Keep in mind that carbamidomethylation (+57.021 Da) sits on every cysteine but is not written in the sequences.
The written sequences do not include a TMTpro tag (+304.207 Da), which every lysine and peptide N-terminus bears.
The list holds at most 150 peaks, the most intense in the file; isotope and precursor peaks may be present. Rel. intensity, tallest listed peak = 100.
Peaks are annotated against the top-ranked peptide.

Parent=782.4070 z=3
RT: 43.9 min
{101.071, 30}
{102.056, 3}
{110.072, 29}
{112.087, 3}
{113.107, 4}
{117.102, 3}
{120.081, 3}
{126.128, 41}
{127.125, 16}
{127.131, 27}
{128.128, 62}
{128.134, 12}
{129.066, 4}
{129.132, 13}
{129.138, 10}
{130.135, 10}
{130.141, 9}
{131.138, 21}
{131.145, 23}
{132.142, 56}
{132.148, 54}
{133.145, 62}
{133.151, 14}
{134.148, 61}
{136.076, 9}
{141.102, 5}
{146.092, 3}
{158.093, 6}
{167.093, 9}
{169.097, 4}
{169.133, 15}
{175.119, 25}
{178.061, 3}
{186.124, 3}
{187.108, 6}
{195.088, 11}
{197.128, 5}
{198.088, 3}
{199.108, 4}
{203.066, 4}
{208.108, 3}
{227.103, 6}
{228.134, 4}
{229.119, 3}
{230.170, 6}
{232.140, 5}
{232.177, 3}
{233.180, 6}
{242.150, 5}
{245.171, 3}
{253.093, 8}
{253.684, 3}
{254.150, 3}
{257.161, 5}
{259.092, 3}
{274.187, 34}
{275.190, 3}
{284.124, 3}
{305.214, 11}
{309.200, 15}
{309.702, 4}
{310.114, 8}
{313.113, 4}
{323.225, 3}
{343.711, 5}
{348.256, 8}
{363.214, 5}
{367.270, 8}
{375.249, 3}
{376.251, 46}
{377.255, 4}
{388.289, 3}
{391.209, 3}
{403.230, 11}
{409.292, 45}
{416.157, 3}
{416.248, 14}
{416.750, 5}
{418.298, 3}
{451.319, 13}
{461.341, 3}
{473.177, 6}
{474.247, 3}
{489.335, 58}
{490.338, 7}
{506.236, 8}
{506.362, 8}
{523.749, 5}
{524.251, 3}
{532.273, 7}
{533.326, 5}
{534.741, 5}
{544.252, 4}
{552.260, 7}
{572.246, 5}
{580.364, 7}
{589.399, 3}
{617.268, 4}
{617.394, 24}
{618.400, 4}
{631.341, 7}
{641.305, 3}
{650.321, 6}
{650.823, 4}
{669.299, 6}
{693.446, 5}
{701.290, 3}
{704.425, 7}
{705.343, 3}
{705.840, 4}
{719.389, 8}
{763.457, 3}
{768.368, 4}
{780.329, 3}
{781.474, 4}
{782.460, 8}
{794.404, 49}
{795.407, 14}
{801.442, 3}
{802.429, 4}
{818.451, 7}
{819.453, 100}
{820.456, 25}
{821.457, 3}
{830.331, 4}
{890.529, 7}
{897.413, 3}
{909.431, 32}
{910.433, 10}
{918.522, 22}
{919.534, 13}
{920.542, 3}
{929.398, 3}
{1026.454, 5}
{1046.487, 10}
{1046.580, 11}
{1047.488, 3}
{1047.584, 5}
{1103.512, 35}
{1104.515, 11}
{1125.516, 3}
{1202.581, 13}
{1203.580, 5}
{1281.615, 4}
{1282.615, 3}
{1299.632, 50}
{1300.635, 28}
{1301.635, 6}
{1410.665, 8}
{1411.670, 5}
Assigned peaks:
175.12,y1 +R
274.19,y2 +V
403.23,y3 +E
532.27,y4 +E
631.34,y5 +V
794.40,y6 +Y
909.43,y7 +D
1046.49,y8 +H
523.75,y8 2+
1103.51,y9 +G
552.26,y9 2+
1202.58,y10 +V
1299.63,y11 +P
650.32,y11 2+
376.25,b1 +A
489.34,b2 +L
617.39,b3 +Q
704.43,b4 +S
819.45,b5 +D
918.52,b6 +V
1046.58,b7 +Q
158.09,y1-NH3
257.16,y2-NH3
1281.62,y11-H2O
1410.67,y12-NH3
705.34,y12-H2O 2+
705.84,y12-NH3 2+
801.44,b5-H2O
802.43,b5-NH3
348.26,a1
461.34,a2
589.40,a3
890.53,a6
167.09,int(GH-CO)
169.13,int(PV-CO)
195.09,int(GH)
197.13,int(PV)
203.07,int(SD)
228.13,int(VQ)
229.12,int(VE)
242.15,int(LQ)
253.09,int(HD)
254.15,int(PVG)
259.09,int(EE)
310.11,int(GHD)
391.21,int(PVGH)
416.16,int(HDY)
473.18,int(GHDY)
506.24,int(PVGHD)
669.30,int(PVGHDY)
101.07,imm. Q
102.06,imm. E
110.07,imm. H
112.09,imm. R-NH3
136.08,imm. Y
305.21,intact tag
126.13,tag reporter
127.13,tag reporter
127.13,tag reporter
128.13,tag reporter
128.13,tag reporter
129.13,tag reporter
129.14,tag reporter
130.14,tag reporter
130.14,tag reporter
131.14,tag reporter
131.15,tag reporter
132.14,tag reporter
132.15,tag reporter
133.15,tag reporter
133.15,tag reporter
134.15,tag reporter
275.19,y2 isotope
377.26,b1 isotope
490.34,b2 isotope
524.25,y8 2+ isotope
618.40,b3 isotope
650.82,y11 2+ isotope
795.41,y6 isotope
820.46,b5 isotope
821.46,b5 2nd isotope
910.43,y7 isotope
1047.49,y8 isotope
1047.58,b7 isotope
1104.52,y9 isotope
1203.58,y10 isotope
1282.62,y11-H2O isotope
1300.64,y11 isotope
1301.64,y11 2nd isotope
1411.67,y12-NH3 isotope
Assignment: ALQSDVQPVGHDYVEEVR
Conf.: 99%
Alternatives: none close
Chemical formula: C96[13C]7H162N26[15N]2O34 | Intensity explained: 81% | Bonds covered: 17 of 17 | Protein's organism: Homo sapiens | Precursor neutral mass: 2344.199 Da | Specificity: one end was not made by the enzyme | Order not fixed by the main ion series: none

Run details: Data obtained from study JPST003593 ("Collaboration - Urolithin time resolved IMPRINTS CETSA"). The biological material was derived from Homo sapiens. The sample: strain: HEK293; material: cells; fraction: 2. Proteolysis: trypsin. Instrument = Q Exactive; fragmentation = HCD.